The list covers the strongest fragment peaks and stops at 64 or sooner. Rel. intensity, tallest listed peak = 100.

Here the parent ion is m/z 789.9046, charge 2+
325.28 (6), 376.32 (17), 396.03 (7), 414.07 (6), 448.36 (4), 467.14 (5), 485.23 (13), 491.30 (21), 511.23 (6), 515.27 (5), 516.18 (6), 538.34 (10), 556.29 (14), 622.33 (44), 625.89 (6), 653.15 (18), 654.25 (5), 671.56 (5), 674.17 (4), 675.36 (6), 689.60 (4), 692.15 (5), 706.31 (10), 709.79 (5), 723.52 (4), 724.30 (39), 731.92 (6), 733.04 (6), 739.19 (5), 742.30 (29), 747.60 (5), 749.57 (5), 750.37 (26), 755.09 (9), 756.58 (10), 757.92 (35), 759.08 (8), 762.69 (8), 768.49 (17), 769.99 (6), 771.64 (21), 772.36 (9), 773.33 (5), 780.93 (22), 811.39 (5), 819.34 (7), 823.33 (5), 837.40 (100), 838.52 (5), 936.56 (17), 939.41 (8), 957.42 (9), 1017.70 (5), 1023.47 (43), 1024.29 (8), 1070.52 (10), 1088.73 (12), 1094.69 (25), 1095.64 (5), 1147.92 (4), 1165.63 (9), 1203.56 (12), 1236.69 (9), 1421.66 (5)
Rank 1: EAAAAAASVSQMDK[TMT6plex] [secure]
Mods: a TMT 6/10/11-plex tag on K14
Formula: C62[13C]4H112N17[15N]O24S
Bond coverage: 10 of 13
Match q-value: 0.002
Precursor neutral mass: 1577.795 Da
Assigned peaks:
325.28 6 b4-H2O
376.32 17 y1
396.03 7 unassigned
414.07 6 b5
448.36 4 unassigned
467.14 5 b6-H2O
485.23 13 b6
491.30 21 y2
511.23 6 unassigned
515.27 5 unassigned
516.18 6 unassigned
538.34 10 b7-H2O
556.29 14 b7
622.33 44 y3
625.89 6 unassigned
653.15 18 unassigned
654.25 5 unassigned
671.56 5 unassigned
674.17 4 unassigned
675.36 6 unassigned
689.60 4 unassigned
692.15 5 unassigned
706.31 10 unassigned
709.79 5 unassigned
723.52 4 unassigned
724.30 39 b9-H2O
731.92 6 unassigned
733.04 6 unassigned
739.19 5 unassigned
742.30 29 b9
747.60 5 unassigned
749.57 5 unassigned
750.37 26 y4
755.09 9 unassigned
756.58 10 unassigned
757.92 35 unassigned
759.08 8 unassigned
762.69 8 unassigned
768.49 17 unassigned
769.99 6 unassigned
771.64 21 unassigned
772.36 9 unassigned
773.33 5 unassigned
780.93 22 p-H2O++
811.39 5 b10-H2O
819.34 7 y5-H2O
823.33 5 unassigned
837.40 100 y5
838.52 5 y5 isotope
936.56 17 y6
939.41 8 b11-H2O
957.42 9 b11
1017.70 5 unassigned
1023.47 43 y7
1024.29 8 y7 isotope
1070.52 10 b12-H2O
1088.73 12 unassigned
1094.69 25 y8
1095.64 5 y8 isotope
1147.92 4 unassigned
1165.63 9 y9
1203.56 12 b13
1236.69 9 y10
1421.66 5 unassigned

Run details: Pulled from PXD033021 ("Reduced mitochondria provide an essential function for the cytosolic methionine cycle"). Biological source: Paratrimastix pyriformis. Recorded for this sample: material: cells; tmt channels: differential centrifugation subcellular fractions (LOPIT). The proteins underwent trypsin digestion. Instrument: Orbitrap Fusion; fragmentation: CID. Fragment tolerance: 0.5 m/z.